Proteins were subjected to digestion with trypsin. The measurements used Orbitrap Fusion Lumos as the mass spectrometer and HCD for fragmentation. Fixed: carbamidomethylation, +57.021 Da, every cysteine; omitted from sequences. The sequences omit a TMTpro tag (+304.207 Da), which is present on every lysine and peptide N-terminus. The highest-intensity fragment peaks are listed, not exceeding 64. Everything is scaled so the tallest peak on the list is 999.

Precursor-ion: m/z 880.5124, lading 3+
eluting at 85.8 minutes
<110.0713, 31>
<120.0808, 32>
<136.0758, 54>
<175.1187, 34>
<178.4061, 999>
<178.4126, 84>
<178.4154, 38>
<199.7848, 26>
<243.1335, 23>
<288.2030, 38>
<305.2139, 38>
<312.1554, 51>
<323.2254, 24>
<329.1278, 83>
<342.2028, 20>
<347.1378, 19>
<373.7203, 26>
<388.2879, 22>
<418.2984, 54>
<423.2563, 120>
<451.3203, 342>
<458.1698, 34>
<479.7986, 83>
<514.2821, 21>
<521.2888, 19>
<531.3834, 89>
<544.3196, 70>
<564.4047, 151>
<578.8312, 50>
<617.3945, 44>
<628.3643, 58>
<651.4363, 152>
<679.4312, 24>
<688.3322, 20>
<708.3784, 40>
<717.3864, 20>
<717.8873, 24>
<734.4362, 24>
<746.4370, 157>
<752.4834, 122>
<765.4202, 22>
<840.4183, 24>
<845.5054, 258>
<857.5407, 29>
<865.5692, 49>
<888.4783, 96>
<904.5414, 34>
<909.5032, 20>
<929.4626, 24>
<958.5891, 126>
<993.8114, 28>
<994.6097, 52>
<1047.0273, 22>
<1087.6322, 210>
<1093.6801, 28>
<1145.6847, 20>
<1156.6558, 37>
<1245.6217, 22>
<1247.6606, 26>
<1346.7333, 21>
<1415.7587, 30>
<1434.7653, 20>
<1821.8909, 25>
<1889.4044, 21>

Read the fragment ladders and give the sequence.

The precursor m/z of 880.5124 at charge 3+ translates to a neutral mass of 2638.515 Da.

With water plus a proton (19.018) as the starting point, the y ladder from the C-terminus reads:
y1 451.3203: +432.3025 = K(+304.21)
y2 564.4047: +113.0844 = L/I
y3 651.4363: +87.0316 = S
y4 752.4834: +101.0471 = T
y5 865.5692: +113.0858 = L/I
y6 994.6097: +129.0405 = E
y7 1093.6801: +99.0704 = V
Intact peptide (MH+) less the final y ion: 1545.84 = an unassigned stretch

The b series goes from the N-terminus, and its starting value is a proton (1.007):
b1 418.2984: +417.2911 = L/I with the terminal +304.21
b3 617.3945: +199.0961 = a gap that could be A + Q
b4 746.4370: +129.0425 = E
b5 845.5054: +99.0684 = V
b6 958.5891: +113.0837 = L/I
b7 1087.6322: +129.0431 = E
b8 1247.6606: +160.0284 = C(+57.02)
b9 1346.7333: +99.0727 = V

Given the precursor mass, the b ion at 1346.7333 and the y ion at 1093.6801 break bonds that are 200.12 apart: a gap that could be L/I + S, or T + V

The steps fix L[199.0961]EVLECV[200.12]VELTSLK, where a mass stands for residues that they leave open. L stands for leucine or isoleucine, which have the same mass.

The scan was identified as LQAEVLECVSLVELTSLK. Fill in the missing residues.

Gap 199.0961 -> QA (199.096)
Gap 200.12 -> SL (200.116)
Calculated mass 2638.511 Da; observed 2638.515 Da.

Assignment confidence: 99%
Assigned peaks:
451.3203	y1
845.5054	b5
1087.6322	b7
746.4370	b4
651.4363	y3
564.4047	y2
958.5891	b6
752.4834	y4
329.1278	CVS-H2O internal
418.2984	b1
994.6097	y6
865.5692	y5
617.3945	b3
305.2139	cleaved tag
1415.7587	b10-H2O
1093.6801	y7
1247.6606	b8
1346.7333	b9
342.2028	EVL internal
347.1378	CVS internal